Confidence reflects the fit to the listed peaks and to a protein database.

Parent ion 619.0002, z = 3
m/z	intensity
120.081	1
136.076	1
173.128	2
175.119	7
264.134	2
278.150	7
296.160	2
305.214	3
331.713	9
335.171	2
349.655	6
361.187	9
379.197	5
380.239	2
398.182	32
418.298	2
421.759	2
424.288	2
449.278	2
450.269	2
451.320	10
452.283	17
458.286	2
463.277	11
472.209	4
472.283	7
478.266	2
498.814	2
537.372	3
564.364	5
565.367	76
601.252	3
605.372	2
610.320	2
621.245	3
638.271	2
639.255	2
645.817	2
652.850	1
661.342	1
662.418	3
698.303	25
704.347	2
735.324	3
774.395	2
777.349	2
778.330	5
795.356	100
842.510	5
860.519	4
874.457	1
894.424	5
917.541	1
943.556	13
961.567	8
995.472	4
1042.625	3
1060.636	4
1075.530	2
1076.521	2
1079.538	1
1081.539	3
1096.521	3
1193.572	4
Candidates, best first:
1. (+304.21)-FLPPTTVPPEC(+57.02)HR [high]
Molecular formula: C78[13C]7H132N20[15N]2O22S
Precursor error: +0.3 ppm
Bond coverage: 11 of 12
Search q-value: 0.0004
Protein's organism: Mus musculus
Order taken from the database: C11-H12
Explained peaks:
120.081	1	F immonium
136.076	1	?
173.128	2	?
175.119	7	y1
264.134	2	?
278.150	7	int(PPT-H2O)
296.160	2	int(PPT)
305.214	3	tag ion
331.713	9	?
335.171	2	?
349.655	6	y5++
361.187	9	?
379.197	5	?
380.239	2	?
398.182	32	y6++
418.298	2	?
421.759	2	?
424.288	2	a1
449.278	2	?
450.269	2	?
451.320	10	?
452.283	17	b1
458.286	2	?
463.277	11	?
472.209	4	y3
472.283	7	?
478.266	2	?
498.814	2	?
537.372	3	a2
564.364	5	?
565.367	76	b2
601.252	3	y4
605.372	2	?
610.320	2	?
621.245	3	int(PPEC(+57.02)H)
638.271	2	?
639.255	2	?
645.817	2	y11++
652.850	1	?
661.342	1	?
662.418	3	b3
698.303	25	y5
704.347	2	?
735.324	3	?
774.395	2	?
777.349	2	y6-H2O
778.330	5	y6-NH3
795.356	100	y6
842.510	5	b5-H2O
860.519	4	b5
874.457	1	?
894.424	5	y7
917.541	1	?
943.556	13	b6-H2O
961.567	8	b6
995.472	4	y8
1042.625	3	b7-H2O
1060.636	4	b7
1075.530	2	?
1076.521	2	?
1079.538	1	?
1081.539	3	?
1096.521	3	y9
1193.572	4	y10

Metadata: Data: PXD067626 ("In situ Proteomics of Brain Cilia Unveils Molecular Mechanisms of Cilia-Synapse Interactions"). The sample analysed here came from Mus musculus. Experimental condition: extract: streptavidin-enriched biotinylated proteins; fraction: fraction 9. Protease for the digest: trypsin. Precursor fragmentation: HCD.